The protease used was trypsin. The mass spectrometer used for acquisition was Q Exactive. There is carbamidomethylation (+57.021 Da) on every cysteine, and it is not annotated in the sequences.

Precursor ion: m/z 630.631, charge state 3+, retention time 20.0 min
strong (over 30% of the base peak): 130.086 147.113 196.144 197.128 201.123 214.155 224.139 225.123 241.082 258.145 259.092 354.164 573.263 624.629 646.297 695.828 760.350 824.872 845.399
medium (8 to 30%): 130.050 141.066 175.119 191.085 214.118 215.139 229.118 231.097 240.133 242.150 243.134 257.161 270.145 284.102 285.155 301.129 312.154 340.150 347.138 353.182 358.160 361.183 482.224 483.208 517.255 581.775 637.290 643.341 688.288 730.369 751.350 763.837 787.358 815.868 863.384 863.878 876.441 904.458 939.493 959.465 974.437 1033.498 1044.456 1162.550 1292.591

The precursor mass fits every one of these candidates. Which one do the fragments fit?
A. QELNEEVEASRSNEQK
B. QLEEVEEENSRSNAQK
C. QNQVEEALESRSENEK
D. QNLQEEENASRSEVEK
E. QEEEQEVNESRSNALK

B; QLEEVEEENSRSNAQK. Matched fragment ions of the b and y series: 2 for A, 11 for B, 2 for C, 1 for D and 1 for E.

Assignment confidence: 0.99
Explained peaks:
259.092: internal-EE
573.263: y10-NH3 2+
646.297: y11 2+
214.155: a2
824.872: y14 2+
147.113: y1
624.629: precursor-H2O 3+
695.828: y12 2+
130.086: y1-NH3
225.123: b2-NH3
241.082: internal-EE-H2O
760.350: y13 2+
354.164: b3-NH3
224.139: b2-H2O
201.123: internal-EV-CO
258.145: y2-NH3
482.224: b4-H2O
581.775: y10 2+
904.458: y8
215.139: internal-LE-CO
517.255: y9 2+
1033.498: y9
242.150: b2
763.837: b13-H2O 2+
815.868: y14-H2O 2+
353.182: b3-H2O
751.350: y13-H2O 2+
243.134: internal-LE
257.161: y2-H2O
483.208: b4-NH3
637.290: y11-H2O 2+
231.097: internal-EE-CO
229.118: internal-EV
1162.550: y10
340.150: internal-EEV-H2O
863.878: b15-NH3 2+
358.160: internal-EEV
863.384: b15-H2O 2+